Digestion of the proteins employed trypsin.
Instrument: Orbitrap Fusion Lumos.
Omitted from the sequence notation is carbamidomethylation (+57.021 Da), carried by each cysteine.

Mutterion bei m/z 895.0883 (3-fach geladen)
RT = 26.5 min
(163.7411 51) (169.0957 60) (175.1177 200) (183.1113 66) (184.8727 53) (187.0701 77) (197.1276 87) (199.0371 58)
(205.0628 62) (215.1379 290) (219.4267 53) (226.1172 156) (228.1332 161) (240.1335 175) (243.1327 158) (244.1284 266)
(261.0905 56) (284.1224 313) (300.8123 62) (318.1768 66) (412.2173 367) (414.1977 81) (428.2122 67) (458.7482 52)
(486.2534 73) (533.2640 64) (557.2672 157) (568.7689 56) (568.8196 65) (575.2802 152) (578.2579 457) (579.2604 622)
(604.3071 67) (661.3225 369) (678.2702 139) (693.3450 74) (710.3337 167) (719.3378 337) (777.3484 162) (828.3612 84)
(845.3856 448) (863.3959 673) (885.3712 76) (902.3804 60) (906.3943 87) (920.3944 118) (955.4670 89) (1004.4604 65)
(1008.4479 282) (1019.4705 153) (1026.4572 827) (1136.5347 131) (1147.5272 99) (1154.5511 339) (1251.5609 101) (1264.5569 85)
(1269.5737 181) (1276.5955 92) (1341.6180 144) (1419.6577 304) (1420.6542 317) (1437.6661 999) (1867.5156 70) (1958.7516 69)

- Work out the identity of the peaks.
  169.0957 → internal-PA
175.1177 → y1+
187.0701 → internal-GE
197.1276 → internal-VP
205.0628 → internal-M(+15.99)G
215.1379 → a2+
228.1332 → internal-VQ
243.1327 → b2+
244.1284 → internal-KD
284.1224 → internal-PAD
412.2173 → internal-PADK
414.1977 → internal-GEVQ
486.2534 → b4+
533.2640 → y4+
568.7689 → y9-H2O++
575.2802 → internal-PADKY
604.3071 → y5+
661.3225 → y6+
710.3337 → y12-H2O++
719.3378 → y12++
777.3484 → internal-PADKYW(+15.99)
845.3856 → y7-H2O+
863.3959 → y7+
902.3804 → b8-H2O+
920.3944 → b8+
955.4670 → b9-CH4SO+
1008.4479 → y8-H2O+
1019.4705 → b9+
1026.4572 → y8+
1136.5347 → y9-H2O+
1147.5272 → b10+
1154.5511 → y9+
1251.5609 → y10-H2O+
1269.5737 → y10+
1419.6577 → y12-H2O+
1420.6542 → y12-H2O+ M+1
1437.6661 → y12+

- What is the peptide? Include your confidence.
  IEKDTM(+15.99)GEVQVPADKYW(+15.99)GAQTER
Reliability: 90%

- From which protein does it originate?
  Fumarate hydratase class II (fumC, A5FAJ1), residues 5 to 27.

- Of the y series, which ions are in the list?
  y1, y4, y5, y6, y7, y8, y9, y10 and y12.